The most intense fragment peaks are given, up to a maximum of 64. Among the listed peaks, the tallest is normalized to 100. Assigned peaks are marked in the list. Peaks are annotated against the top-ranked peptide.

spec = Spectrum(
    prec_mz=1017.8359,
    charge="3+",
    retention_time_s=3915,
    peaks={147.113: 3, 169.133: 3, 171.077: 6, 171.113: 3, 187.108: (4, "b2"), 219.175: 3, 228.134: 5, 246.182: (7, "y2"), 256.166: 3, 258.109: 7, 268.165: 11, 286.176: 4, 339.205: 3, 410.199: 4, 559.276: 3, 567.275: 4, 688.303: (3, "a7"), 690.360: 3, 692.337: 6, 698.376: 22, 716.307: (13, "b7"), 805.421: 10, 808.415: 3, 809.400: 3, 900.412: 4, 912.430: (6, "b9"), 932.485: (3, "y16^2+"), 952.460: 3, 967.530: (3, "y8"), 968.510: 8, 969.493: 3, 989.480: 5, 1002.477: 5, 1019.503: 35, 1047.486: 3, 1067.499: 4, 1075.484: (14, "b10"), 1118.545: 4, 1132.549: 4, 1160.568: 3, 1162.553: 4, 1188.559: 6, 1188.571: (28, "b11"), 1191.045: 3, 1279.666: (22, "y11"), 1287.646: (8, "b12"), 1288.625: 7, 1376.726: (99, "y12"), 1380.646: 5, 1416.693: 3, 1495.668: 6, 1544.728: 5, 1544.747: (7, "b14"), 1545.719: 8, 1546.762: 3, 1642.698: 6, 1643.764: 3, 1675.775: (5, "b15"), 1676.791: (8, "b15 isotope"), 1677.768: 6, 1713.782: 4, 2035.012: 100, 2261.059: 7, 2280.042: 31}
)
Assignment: VSGDYGHPVYIVQEMPPQSPANIYYKV
Estimated probability: 0.90
Next best: none
PTMs: none; Theoretical neutral mass: 3050.4848 Da; Precursor mass error: +0.4 ppm; Explained intensity: 37%; Bonds covered: 11 of 26; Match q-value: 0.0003; Measured neutral mass: 3050.486 Da; Residues whose order the peaks leave open: V1-S2, G3-H7, P8-V9, Q13-E14, P17-S19, P20-Y25, K26-V27

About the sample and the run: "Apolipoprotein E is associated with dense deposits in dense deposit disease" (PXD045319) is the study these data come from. This sample is of Homo sapiens origin. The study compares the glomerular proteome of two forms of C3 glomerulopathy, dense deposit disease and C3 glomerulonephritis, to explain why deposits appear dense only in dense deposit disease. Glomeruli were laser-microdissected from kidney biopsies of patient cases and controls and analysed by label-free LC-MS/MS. FFPE kidney sections; glomeruli laser-microdissected, heat-extracted in Tris/zwittergent, reduced (TCEP), alkylated, trypsin/LysC digested; nanoLC C18 80-min gradient, DDA on Orbitrap Exploris 480 or Q Exactive HF. The sample: material: laser-microdissected glomeruli (FFPE kidney biopsy); clinical group: C3 glomerulonephritis. The peptides come from proteins digested with trypsin.